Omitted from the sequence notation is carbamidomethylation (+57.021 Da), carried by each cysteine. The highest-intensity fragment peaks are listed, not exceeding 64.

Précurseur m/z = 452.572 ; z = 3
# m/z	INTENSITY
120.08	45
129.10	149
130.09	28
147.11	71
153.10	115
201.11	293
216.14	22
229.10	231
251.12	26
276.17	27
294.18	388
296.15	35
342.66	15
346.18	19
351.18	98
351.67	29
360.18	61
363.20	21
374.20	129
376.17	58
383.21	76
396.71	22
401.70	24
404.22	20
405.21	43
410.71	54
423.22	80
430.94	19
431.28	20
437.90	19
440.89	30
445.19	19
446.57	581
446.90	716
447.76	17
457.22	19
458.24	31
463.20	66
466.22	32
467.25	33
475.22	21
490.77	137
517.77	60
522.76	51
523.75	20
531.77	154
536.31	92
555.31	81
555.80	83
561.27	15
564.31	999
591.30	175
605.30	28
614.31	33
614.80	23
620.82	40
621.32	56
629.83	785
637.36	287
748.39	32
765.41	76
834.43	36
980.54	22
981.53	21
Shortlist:
#1 PMFSKQTIEFK (prob. 0.99)
Modifications: none
Theoretical neutral mass: 1354.6955 Da
Order not fixed by the main ion series: none
Explained peaks: 120.08 imm F, 129.10 y1-H2O, 130.09 y1-NH3, 147.11 y1, 201.11 a2, 216.14 SK internal, 229.10 b2, 276.17 y2-H2O, 294.18 y2, 296.15 b5++, 351.18 b6-H2O++, 360.18 b6++, 363.20 FSK internal, 374.20 y6-H2O++, 376.17 b3, 383.21 y6++, 401.70 b7-H2O++, 405.21 y3-H2O, 410.71 b7++, 423.22 y3, 445.19 b4-H2O, 446.57 p-H2O+++, 446.90 p-NH3+++, 458.24 b8-H2O++, 463.20 b4, 467.25 b8++, 490.77 y8++, 522.76 b9-H2O++, 531.77 b9++, 536.31 y4, 555.31 y9-H2O++, 555.80 y9-H2O++ isotope, 564.31 y9++, 591.30 b5, 605.30 b10++, 620.82 y10-H2O++, 621.32 y10-H2O++ isotope, 629.83 y10++, 637.36 y5, 748.39 y6-NH3, 765.41 y6, 980.54 y8

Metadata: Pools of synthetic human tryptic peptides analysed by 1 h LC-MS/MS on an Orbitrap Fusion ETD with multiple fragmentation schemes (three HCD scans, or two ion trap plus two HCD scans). Recorded for this sample: run type: standard. Fragmentation | HCD. Material: synthetic peptides.